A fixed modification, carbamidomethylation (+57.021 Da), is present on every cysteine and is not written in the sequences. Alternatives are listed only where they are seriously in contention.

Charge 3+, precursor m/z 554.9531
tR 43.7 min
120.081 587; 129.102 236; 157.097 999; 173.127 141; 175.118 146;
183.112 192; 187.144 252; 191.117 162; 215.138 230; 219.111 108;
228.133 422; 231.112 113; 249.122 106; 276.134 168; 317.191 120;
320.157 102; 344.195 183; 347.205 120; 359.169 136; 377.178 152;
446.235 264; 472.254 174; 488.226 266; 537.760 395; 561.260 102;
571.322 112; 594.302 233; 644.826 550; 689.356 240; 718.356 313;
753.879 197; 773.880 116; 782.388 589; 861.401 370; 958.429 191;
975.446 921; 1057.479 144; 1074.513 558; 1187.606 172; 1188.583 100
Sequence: VGAFTLVNGDKDEAAR
Confidence: 99%
Modified residues: none
Mass error: +0.1 ppm
Intensity explained: 88%
Bonds covered: 13 of 15
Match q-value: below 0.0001
Residues whose order the peaks leave open: G9-D10
Ion assignments: 120.081 [F immonium], 129.102 [a2], 157.097 [b2], 175.118 [y1], 187.144 [int(TL-28)], 191.117 [int(AF-28)], 215.138 [int(TL)], 219.111 [int(AF)], 228.133 [b3], 231.112 [int(FT-18)], 249.122 [int(FT)], 276.134 [int(GAF)], 317.191 [y3], 320.157 [int(AFT)], 377.178 [int(GAFT)], 446.235 [y4], 488.226 [y9^2], 537.760 [y10^2], 561.260 [y5], 571.322 [b6-18], 594.302 [y11^2], 644.826 [y12^2], 689.356 [y6], 718.356 [y13^2], 753.879 [y14^2], 773.880 [y15-17^2], 782.388 [y15^2], 861.401 [y8], 975.446 [y9], 1057.479 [y10-17], 1074.513 [y10], 1187.606 [y11]

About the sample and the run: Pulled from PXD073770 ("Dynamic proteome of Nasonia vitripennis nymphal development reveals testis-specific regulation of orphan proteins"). organism=Nasonia vitripennis. Enzymatic digestion was performed using trypsin. The spectra were recorded on Q Exactive HF.